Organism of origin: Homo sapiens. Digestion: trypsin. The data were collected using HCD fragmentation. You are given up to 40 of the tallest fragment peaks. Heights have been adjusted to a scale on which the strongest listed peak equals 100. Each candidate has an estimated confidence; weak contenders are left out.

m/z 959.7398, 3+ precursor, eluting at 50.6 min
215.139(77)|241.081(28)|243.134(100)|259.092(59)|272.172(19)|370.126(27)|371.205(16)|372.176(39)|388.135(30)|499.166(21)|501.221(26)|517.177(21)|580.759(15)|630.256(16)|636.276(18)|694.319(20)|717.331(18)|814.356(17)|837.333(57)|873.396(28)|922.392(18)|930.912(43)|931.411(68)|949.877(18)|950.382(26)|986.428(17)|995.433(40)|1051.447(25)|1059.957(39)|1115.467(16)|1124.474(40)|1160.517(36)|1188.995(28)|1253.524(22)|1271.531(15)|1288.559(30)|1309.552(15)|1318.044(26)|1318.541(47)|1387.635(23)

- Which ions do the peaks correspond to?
  a2 215.139, internal EE-H2O 241.081, b2 243.134, internal EE 259.092, internal EEE-H2O 370.126, y3 371.205, b3 372.176, internal EEE 388.135, b4 501.221, internal EEEE 517.177, y10²⁺ 580.759, b5 630.256, y11-NH3²⁺ 636.276, y12²⁺ 694.319, y6 717.331, y16²⁺ 873.396, y17-NH3²⁺ 922.392, y17²⁺ 930.912, y17²⁺ iso1 931.411, y18-H2O²⁺ 986.428, y18²⁺ 995.433, y19-NH3²⁺ 1051.447, y19²⁺ 1059.957, y20-H2O²⁺ 1115.467, y20²⁺ 1124.474, y10 1160.517, y21²⁺ 1188.995, y22²⁺ 1253.524, y11-NH3 1271.531, y11 1288.559, y23²⁺ 1318.044, y23²⁺ iso1 1318.541, y12 1387.635

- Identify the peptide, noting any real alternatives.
  IEEEEEEEN(+0.98)GDSVVQNNNTSQMSHK
Est. probability: 0.99

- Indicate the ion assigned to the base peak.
  The peak at m/z 243.134 is the ion b2, which here means the first 2 residues (IE), charge 1+.

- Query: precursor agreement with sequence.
  m/z (calc) = 959.7369; error = +3.0 ppm.

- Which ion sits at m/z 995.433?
  The peak at m/z 995.433 is y18²⁺: the last 18 residues (ENGDSVVQNNNTSQMSHK), charge 2+.

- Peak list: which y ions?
  y3, y6, y10, y11, y12, y16, y17, y18, y19, y20, y21, y22 and y23.